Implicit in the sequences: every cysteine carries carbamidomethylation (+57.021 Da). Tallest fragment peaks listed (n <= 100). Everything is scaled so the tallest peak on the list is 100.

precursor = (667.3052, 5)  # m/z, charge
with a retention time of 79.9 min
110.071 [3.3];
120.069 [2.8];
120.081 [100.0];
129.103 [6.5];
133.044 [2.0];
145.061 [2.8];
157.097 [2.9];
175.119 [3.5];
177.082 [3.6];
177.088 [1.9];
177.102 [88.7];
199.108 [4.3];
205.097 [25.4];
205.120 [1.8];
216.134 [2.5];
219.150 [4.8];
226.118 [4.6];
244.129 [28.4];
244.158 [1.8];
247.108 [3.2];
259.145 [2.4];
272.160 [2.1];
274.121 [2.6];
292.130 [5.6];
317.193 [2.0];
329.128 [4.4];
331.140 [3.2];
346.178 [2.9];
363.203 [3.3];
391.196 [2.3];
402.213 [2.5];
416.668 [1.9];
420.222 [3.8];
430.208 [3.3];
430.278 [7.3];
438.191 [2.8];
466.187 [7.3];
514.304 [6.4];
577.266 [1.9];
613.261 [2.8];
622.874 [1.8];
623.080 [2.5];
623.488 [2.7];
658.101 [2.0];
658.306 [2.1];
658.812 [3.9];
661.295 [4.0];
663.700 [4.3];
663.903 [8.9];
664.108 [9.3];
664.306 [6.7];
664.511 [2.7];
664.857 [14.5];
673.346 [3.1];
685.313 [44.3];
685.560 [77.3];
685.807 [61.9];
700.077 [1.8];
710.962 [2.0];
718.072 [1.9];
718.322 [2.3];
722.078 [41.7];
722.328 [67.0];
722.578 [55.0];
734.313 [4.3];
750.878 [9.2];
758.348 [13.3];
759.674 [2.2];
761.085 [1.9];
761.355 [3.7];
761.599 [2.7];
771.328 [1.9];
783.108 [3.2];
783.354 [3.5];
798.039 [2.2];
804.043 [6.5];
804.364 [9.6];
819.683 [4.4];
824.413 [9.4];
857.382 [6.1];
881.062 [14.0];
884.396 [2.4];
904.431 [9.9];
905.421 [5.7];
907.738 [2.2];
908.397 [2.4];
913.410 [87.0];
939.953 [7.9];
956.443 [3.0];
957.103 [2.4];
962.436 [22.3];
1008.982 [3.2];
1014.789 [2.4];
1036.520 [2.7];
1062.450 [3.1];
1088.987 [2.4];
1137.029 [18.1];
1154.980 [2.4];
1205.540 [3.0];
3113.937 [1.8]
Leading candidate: GFSGVFPACHPCHACFGDWDRVVQDLAAR 99%
Modifications: only the fixed ones
Molecular formula: C146H210N44O41S3
Error: +1.0 ppm
Intensity explained: 53%
Backbone bonds with an ion: 17 of 28
From protein: Laminin subunit beta-2 (Lamb2, P15800)
Protein positions: 1182-1210
Taxon: Rattus norvegicus
Order taken from the database: G1-F2, G4-V5, P11-H13, G17-D18, W19-D20, R21-D25
Fragment annotation: Imm-H 110.071, Imm-F 120.081, int GV-CO 129.103, Imm-C(cam) 133.044, int SG 145.061, int GV 157.097, y_1 175.119, a_2 177.102, b_2 205.097, int SGV-H2O 226.118, int SGV 244.129, b_3-H2O 274.121, b_3 292.130, y_3 317.193, int PAC 329.128, b_4-H2O 331.140, int FSGV 391.196, b_5-H2O 430.208, y_4 430.278, int PACH 466.187, y_9^2 514.304, parent-H2O^5 663.700, parent-NH3^5 663.903, parent-NH3^5 isotope 664.108, parent-NH3^5 2nd isotope 664.306, parent-NH3^5 3rd isotope 664.511, y_11^2 664.857, y_13^2 750.878, y_19^3 758.348, y_20^3 804.043, y_14^2 824.413, y_21^3 857.382, y_22^3 881.062, y_15^2 904.431, y_23^3 913.410, y_16^2 939.953, y_24^3 962.436, y_19^2 1137.029, y_20^2 1205.540

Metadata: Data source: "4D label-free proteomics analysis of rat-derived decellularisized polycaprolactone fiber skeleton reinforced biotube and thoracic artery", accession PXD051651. The specimen is from Rattus norvegicus. Digest: trypsin. Run on Orbitrap Fusion, fragmented with HCD.